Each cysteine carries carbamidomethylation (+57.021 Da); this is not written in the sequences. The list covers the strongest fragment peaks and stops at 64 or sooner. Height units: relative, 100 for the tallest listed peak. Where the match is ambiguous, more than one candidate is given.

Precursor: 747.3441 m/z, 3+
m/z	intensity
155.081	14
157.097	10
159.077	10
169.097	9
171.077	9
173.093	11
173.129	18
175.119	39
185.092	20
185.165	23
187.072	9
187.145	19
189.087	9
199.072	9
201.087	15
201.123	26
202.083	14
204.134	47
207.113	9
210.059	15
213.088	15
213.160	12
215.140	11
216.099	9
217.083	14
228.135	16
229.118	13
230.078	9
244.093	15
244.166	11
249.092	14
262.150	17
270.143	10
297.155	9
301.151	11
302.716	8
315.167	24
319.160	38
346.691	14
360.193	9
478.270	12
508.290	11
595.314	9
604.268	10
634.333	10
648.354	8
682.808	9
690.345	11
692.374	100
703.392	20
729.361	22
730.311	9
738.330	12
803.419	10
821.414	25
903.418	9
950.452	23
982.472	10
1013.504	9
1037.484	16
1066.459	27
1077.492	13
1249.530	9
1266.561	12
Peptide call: VLM(ox)TAQNEADNSEEPSFVSR (prob. 99%)
PTMs: oxidation on M3 | Chemical formula: C92H146N26O37S | Calculated monoisotopic mass: 2239.0063 Da | Error: +1.9 ppm | Bonds covered: 12 of 19 | Species: Caenorhabditis elegans | Observed mass: 2239.010 Da | Stretches of unproven order: V1-L2, T4-E8, D10-N11, F17-V18
Ions assigned: {"y1": 175.119, "a2": 185.165, "b2": 213.160, "y2": 262.150, "int TAQ": 301.151, "y6++": 346.691, "b3": 360.193, "y4": 508.290, "y5": 595.314, "y6": 692.374, "y7-H2O": 803.419, "y7": 821.414, "b8": 903.418, "y8": 950.452, "y9": 1037.484, "y11-NH3": 1249.530, "y11": 1266.561}

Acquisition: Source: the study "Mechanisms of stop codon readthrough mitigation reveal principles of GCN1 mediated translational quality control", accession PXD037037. Organisms in this study: Caenorhabditis elegans and Homo sapiens. Proteolysis: trypsin. Note that the data were acquired on Q Exactive HF with HCD fragmentation.